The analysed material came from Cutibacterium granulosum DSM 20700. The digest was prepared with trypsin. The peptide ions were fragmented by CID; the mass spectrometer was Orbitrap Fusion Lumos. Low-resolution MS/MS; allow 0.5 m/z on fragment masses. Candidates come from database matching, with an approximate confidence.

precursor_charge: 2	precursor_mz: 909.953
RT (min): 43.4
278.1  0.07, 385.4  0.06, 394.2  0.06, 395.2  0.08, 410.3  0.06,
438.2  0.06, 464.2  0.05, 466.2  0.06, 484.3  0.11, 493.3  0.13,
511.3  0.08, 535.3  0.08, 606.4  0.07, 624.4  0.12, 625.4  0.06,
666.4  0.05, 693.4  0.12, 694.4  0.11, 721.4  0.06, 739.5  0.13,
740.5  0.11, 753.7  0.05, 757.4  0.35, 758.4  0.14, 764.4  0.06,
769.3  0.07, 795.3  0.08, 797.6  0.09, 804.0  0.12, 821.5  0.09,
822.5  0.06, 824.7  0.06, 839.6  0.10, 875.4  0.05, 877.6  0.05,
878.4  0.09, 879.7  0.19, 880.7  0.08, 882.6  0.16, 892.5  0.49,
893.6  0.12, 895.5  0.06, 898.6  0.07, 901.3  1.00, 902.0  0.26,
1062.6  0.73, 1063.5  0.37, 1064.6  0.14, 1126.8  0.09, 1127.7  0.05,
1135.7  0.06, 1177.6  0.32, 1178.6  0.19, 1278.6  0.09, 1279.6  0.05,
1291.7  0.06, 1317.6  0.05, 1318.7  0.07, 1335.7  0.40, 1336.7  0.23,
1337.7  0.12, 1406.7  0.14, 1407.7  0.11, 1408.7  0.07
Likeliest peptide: VLSIAGTDPSGGAGTAADMK
Reliability: 99%
Molecular formula: C75H127N21O29S; Share of listed intensity explained: 62%; Order not shown by the fragments: V1-L2, S3-I4, P9-S10, G14-T15, A17-D18, M19-K20
Ions assigned:
y(2)	278.1
a(4)	385.4
b(4)-H2O	395.2
y(4)	464.2
b(5)-H2O	466.2
b(5)	484.3
y(5)	535.3
b(7)-H2O	624.4
y(7)	693.4
b(8)-H2O	739.5
b(8)	757.4
b(8) iso1	758.4
y(8)	764.4
y(18)++	804.0
y(9)	821.5
y(9) iso1	822.5
y(10)	878.4
parent-H2O++	901.3
y(12)	1062.6
y(12) iso1	1063.5
y(13)	1177.6
y(13) iso1	1178.6
y(14)	1278.6
y(14) iso1	1279.6
y(15)-H2O	1317.6
y(15)-NH3	1318.7
y(15)	1335.7
y(15) iso1	1336.7
y(16)	1406.7
y(16) iso1	1407.7